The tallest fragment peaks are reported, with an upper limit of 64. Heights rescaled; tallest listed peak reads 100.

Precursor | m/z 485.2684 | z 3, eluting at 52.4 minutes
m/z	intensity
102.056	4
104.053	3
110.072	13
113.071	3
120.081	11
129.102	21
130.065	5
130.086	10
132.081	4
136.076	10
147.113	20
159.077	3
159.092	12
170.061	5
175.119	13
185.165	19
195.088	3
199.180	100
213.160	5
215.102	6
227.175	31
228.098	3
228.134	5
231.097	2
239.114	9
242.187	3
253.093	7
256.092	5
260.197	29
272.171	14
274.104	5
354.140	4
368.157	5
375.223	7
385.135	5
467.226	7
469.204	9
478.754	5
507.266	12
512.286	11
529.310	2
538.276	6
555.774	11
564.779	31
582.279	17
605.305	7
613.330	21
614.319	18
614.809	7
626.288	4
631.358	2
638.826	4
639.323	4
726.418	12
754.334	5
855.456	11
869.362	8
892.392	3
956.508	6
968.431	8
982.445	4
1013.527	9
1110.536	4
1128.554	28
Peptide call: IIVDGTELTHDLK (confident)
Modified residues: none | Error: +0.7 ppm | Explained intensity: 73% | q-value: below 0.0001 | Observed mass: 1452.783 Da | Residues the ladder does not order: none
Peak identities: imm. E (102.056); imm. H (110.072); y1-H2O (129.102); y1-NH3 (130.086); y1 (147.113); GT internal (159.077); IV-CO internal (185.165); a2 (199.180); IV internal (213.160); VD internal (215.102); b2 (227.175); TE internal (231.097); TH internal (239.114); y2-H2O (242.187); HD internal (253.093); DGT-H2O internal (256.092); y2 (260.197); DGT internal (274.104); THD internal (354.140); y3 (375.223); LTHD internal (467.226); y8²⁺ (478.754); y9²⁺ (507.266); y4 (512.286); y10-H2O²⁺ (555.774); y10²⁺ (564.779); y11-H2O²⁺ (605.305); y5 (613.330); y11²⁺ (614.319); y6 (726.418); y7 (855.456); y8 (956.508); y9 (1013.527); y10-H2O (1110.536); y10 (1128.554)

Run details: Sample from Paracoccus denitrificans SD1. Conditions of this sample: material: cells. The proteins had been digested by trypsin. The peptide ions were fragmented by HCD; the mass spectrometer was Orbitrap Exploris 480.